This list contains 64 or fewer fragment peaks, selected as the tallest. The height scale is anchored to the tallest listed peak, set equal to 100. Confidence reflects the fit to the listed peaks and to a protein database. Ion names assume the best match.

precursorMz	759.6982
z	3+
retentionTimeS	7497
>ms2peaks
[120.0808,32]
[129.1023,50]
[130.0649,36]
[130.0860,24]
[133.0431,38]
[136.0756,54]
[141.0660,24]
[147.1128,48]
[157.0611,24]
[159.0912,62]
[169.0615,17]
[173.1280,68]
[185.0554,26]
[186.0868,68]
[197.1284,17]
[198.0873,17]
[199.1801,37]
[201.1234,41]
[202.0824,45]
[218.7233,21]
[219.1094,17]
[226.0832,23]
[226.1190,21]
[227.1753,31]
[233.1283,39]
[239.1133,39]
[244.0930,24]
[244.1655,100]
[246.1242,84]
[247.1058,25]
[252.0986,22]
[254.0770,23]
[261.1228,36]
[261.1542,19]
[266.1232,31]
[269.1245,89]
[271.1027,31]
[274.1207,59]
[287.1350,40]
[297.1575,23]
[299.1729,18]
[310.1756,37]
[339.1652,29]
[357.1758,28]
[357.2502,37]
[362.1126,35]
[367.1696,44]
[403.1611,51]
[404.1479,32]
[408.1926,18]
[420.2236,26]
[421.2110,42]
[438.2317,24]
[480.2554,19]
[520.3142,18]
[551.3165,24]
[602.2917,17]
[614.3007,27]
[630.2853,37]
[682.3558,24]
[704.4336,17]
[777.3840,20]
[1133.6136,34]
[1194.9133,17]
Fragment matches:
m/z 159.0912: imm(W)
m/z 136.0756: imm(Y)
m/z 129.1023: y1-H2O
m/z 147.1128: y1
m/z 202.0824: b2
m/z 367.1696: internal-THQ
m/z 421.2110: y3-NH3
m/z 133.0431: imm(C(cam))
m/z 310.1756: y2
m/z 362.1126: b3
m/z 420.2236: y3-H2O
m/z 185.0554: b2-NH3
m/z 130.0860: y1-NH3
m/z 682.3558: y5
m/z 438.2317: y3
m/z 551.3165: y4
m/z 480.2554: internal-ITHQ
Call: SNC(cam)LITHQPDWGSVMIQYK
Probability correct: 0.90
Chemical formula: C100H153N27O30S2
Calculated monoisotopic mass: 2276.0718 Da
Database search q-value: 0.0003
Species: Proteus mirabilis
Probably mixed in: ANTVSDNLALYLPK, charge 2, m/z 759.91; its peaks: b2 186.0868, y2 244.1655, b3 287.1350, y3 357.2502, y4 520.3142, y6 704.4336, y10 1133.6136

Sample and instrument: Species listed for the study: Candida albicans and Proteus mirabilis HI4320. Recorded for this sample: strain: HI4320; medium: KBM cell culture medium; treatment: none (unconditioned medium); time: 5 h. Digestion: trypsin. The measurements were made on Q Exactive HF.